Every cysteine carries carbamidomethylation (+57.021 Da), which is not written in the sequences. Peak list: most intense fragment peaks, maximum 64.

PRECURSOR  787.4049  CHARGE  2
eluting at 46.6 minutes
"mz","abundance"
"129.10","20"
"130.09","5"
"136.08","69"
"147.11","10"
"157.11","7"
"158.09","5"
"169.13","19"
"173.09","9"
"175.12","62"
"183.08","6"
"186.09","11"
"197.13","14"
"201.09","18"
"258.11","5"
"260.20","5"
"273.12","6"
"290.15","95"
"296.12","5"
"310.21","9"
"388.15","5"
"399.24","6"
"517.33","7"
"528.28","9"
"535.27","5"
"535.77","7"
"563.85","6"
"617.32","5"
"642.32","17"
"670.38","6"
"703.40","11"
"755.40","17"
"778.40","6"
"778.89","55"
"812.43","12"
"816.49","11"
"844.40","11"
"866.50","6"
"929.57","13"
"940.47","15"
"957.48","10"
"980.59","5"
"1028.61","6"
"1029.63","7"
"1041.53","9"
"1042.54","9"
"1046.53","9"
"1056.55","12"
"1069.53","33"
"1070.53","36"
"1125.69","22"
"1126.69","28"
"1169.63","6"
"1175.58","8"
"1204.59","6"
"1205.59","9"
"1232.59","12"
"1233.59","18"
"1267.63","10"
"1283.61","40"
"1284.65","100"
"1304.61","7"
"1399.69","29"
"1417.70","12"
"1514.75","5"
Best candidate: unknown
Observed mass: 1572.795 Da

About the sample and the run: Experimental condition: organism: Metallosphaera javensis and Candidatus Micrarchaeota ARM-1; material: whole cells; treatment: co-culture with symbiont ARM-1. The protease used was trypsin. The spectra come from Orbitrap Exploris 480, and fragmentation was by HCD.